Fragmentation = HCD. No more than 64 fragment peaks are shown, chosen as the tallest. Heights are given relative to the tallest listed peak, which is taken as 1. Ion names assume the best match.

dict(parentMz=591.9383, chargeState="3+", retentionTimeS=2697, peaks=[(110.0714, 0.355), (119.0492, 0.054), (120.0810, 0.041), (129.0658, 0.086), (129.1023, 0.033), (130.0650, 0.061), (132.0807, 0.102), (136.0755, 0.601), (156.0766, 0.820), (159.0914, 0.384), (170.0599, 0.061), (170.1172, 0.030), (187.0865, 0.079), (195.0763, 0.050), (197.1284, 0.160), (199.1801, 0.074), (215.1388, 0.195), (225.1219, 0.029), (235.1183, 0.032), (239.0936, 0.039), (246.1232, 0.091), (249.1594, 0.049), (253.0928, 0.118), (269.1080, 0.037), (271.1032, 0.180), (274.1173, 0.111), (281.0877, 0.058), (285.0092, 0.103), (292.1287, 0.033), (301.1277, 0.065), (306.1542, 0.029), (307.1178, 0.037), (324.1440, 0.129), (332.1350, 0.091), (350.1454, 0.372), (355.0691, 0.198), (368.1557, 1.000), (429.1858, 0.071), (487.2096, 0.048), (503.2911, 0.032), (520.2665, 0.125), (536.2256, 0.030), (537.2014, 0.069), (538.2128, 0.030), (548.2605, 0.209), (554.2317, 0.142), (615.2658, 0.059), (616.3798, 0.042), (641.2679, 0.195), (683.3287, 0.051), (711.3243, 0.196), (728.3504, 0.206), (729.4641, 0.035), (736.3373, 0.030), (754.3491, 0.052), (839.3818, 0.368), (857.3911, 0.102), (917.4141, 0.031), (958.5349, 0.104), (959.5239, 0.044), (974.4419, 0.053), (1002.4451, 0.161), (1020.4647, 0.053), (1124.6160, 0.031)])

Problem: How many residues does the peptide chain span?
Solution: The peptide is 13 residues long.

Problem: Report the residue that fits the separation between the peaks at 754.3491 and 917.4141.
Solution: That is a gap of 163.0650, so it matches tyrosine (Y) (residue mass 163.0633).

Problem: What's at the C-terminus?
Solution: H, histidine.

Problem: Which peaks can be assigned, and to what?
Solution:
110.0714: imm(H)
136.0755: imm(Y)
156.0766: y1
159.0914: imm(W)
215.1388: a2
225.1219: b2-H2O
246.1232: SW-CO internal
253.0928: y2-H2O
271.1032: y2
274.1173: SW internal
292.1287: YQ internal
301.1277: HY internal
324.1440: WH internal
350.1454: y3-H2O
368.1557: y3
429.1858: HYQ internal
487.2096: WHY internal
536.2256: y4-H2O
548.2605: b4-H2O
554.2317: y4
615.2658: WHYQ internal
641.2679: y5
711.3243: b5-H2O
736.3373: y6-H2O
754.3491: y6
839.3818: b6-H2O
857.3911: b6
917.4141: y7
1002.4451: b7-H2O
1020.4647: b7

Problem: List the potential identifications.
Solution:
1. EIWHYQYLSWPDH | 0.99